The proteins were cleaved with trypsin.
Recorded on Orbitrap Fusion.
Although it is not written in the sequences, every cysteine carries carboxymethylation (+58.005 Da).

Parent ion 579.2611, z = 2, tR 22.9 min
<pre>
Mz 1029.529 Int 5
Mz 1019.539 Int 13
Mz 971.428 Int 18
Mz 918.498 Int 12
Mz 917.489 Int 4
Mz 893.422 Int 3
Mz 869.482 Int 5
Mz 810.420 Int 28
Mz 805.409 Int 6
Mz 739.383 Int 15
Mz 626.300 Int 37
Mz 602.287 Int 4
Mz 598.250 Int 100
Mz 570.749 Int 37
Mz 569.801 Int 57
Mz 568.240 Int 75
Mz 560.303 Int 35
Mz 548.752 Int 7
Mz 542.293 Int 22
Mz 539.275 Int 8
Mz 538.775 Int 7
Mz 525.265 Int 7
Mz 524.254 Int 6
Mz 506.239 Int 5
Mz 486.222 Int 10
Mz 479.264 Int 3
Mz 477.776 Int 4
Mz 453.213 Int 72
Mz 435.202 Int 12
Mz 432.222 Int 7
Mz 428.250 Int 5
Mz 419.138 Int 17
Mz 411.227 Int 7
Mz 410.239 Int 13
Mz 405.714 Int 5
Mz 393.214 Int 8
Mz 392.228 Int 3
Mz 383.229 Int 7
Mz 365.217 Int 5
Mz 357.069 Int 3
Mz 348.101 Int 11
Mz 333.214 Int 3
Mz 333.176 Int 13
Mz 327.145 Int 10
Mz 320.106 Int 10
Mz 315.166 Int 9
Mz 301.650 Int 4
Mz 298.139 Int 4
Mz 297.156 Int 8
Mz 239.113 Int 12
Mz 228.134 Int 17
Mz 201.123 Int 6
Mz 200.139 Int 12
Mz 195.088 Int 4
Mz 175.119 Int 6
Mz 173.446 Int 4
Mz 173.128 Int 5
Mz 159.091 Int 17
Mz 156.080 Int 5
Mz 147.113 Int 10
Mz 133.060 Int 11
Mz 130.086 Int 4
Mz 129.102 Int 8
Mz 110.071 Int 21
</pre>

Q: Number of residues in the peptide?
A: 9 residues in total.

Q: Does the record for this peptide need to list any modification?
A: Negative.

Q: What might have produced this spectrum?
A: WCAIGHQER
Match confidence: 0.99

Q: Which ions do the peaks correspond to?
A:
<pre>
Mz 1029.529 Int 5 [?]
Mz 1019.539 Int 13 [?]
Mz 971.428 Int 18 [y8]
Mz 918.498 Int 12 [?]
Mz 917.489 Int 4 [?]
Mz 893.422 Int 3 [?]
Mz 869.482 Int 5 [?]
Mz 810.420 Int 28 [y7]
Mz 805.409 Int 6 [?]
Mz 739.383 Int 15 [y6]
Mz 626.300 Int 37 [y5]
Mz 602.287 Int 4 [?]
Mz 598.250 Int 100 [?]
Mz 570.749 Int 37 [parent-NH3++]
Mz 569.801 Int 57 [?]
Mz 568.240 Int 75 [?]
Mz 560.303 Int 35 [?]
Mz 548.752 Int 7 [?]
Mz 542.293 Int 22 [?]
Mz 539.275 Int 8 [?]
Mz 538.775 Int 7 [?]
Mz 525.265 Int 7 [?]
Mz 524.254 Int 6 [?]
Mz 506.239 Int 5 [?]
Mz 486.222 Int 10 [y8++]
Mz 479.264 Int 3 [?]
Mz 477.776 Int 4 [?]
Mz 453.213 Int 72 [?]
Mz 435.202 Int 12 [?]
Mz 432.222 Int 7 [y3]
Mz 428.250 Int 5 [?]
Mz 419.138 Int 17 [b3]
Mz 411.227 Int 7 [?]
Mz 410.239 Int 13 [?]
Mz 405.714 Int 5 [y7++]
Mz 393.214 Int 8 [?]
Mz 392.228 Int 3 [?]
Mz 383.229 Int 7 [?]
Mz 365.217 Int 5 [?]
Mz 357.069 Int 3 [?]
Mz 348.101 Int 11 [b2]
Mz 333.214 Int 3 [?]
Mz 333.176 Int 13 [?]
Mz 327.145 Int 10 [?]
Mz 320.106 Int 10 [a2]
Mz 315.166 Int 9 [?]
Mz 301.650 Int 4 [?]
Mz 298.139 Int 4 [?]
Mz 297.156 Int 8 [?]
Mz 239.113 Int 12 [?]
Mz 228.134 Int 17 [?]
Mz 201.123 Int 6 [?]
Mz 200.139 Int 12 [?]
Mz 195.088 Int 4 [?]
Mz 175.119 Int 6 [y1]
Mz 173.446 Int 4 [?]
Mz 173.128 Int 5 [?]
Mz 159.091 Int 17 [immonium W]
Mz 156.080 Int 5 [?]
Mz 147.113 Int 10 [?]
Mz 133.060 Int 11 [?]
Mz 130.086 Int 4 [?]
Mz 129.102 Int 8 [?]
Mz 110.071 Int 21 [immonium H]
</pre>

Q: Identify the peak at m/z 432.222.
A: The ion at m/z 432.222 is y3, corresponding to the last 3 residues (QER), charge 1+.

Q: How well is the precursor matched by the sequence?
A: The mass error is -0.6 ppm, as the calculated m/z is 579.2615.

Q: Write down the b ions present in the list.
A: b2 and b3.

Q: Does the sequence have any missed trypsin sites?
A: There are none.